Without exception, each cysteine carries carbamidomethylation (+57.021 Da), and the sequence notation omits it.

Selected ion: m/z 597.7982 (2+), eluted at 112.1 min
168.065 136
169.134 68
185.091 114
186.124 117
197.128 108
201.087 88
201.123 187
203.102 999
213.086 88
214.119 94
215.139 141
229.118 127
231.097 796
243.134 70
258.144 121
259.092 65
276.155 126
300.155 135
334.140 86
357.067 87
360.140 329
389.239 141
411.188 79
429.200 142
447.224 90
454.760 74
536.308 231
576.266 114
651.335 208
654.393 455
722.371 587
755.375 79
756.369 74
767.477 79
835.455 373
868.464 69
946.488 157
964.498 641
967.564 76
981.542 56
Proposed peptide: TEEIADFLEK
Chance of being right: 0.99
Mods: none
Formula: C53H83N11O20
Theoretical neutral mass: 1193.5816 Da
Backbone bonds with an ion: 7 of 9
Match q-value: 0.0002
From protein: GTP cyclohydrolase 1 (folE, O66603)
Position in protein: 119-128
Taxon: Aquifex aeolicus
Ions assigned:
276.155: y2
389.239: y3
536.308: y4
651.335: y5
722.371: y6
835.455: y7
964.498: y8
231.097: b2
360.140: b3
258.144: y2-18
946.488: y8-18
213.086: b2-18
203.102: a2
215.139: int. EI-28
243.134: int. EI
259.092: int. EE
300.155: int. IAD
334.140: int. ADF
429.200: int. EIAD
447.224: int. IADF

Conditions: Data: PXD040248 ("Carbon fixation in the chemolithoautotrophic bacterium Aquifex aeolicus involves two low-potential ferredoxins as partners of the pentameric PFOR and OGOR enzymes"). Source organism: Aquifex aeolicus. Experimental condition: strain: VF5; material: cells; medium: SME mineral medium with thiosulfate under H2/CO2; time: late exponential phase; extract: total protein extract (5% SDS), S-Trap digestion. Digestion was done with trypsin. Instrument: Q Exactive, HCD.